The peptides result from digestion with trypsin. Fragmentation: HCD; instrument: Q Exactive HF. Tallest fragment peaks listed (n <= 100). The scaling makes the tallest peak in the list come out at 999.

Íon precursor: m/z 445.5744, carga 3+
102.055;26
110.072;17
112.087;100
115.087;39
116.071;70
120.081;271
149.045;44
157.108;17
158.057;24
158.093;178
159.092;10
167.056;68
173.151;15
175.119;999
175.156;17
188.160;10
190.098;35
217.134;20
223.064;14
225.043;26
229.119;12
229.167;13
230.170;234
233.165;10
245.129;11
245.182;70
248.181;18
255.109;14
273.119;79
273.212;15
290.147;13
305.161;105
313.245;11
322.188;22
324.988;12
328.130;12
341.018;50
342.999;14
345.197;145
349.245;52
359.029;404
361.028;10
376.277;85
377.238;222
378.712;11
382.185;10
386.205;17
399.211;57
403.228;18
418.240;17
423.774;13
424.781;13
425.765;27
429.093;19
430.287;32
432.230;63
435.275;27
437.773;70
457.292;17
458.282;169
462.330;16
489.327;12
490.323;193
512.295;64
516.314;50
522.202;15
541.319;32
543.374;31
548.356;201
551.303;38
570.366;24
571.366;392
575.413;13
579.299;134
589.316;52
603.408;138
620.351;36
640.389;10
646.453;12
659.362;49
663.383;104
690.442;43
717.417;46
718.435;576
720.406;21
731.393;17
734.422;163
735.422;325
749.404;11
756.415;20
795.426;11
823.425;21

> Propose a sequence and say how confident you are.
[+229.1629]-DSFPFLSHR
Match probability: 99%

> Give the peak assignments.
175.119 = y_1, 399.211 = y_3, 512.295 = y_4, 659.362 = y_5, 756.415 = y_6, 378.712 = y_6++, 345.197 = b_1, 432.230 = b_2, 579.299 = b_3, 823.425 = b_5, 157.108 = y_1-H2O, 158.093 = y_1-NH3, 382.185 = y_3-NH3, 551.303 = a_3, 795.426 = a_5, 110.072 = imm. H, 112.087 = imm. R-NH3, 120.081 = imm. F, 230.170 = cleaved tag

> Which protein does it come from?
Tyrosine-protein kinase receptor (Alk, F1LRZ0), residues 255 to 263 (other genes whose proteins hold it: 1).

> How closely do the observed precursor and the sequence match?
Computed m/z 445.5733, giving +2.4 ppm error.

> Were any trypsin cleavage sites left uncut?
It has none.

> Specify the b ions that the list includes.
b1, b2, b3 and b5.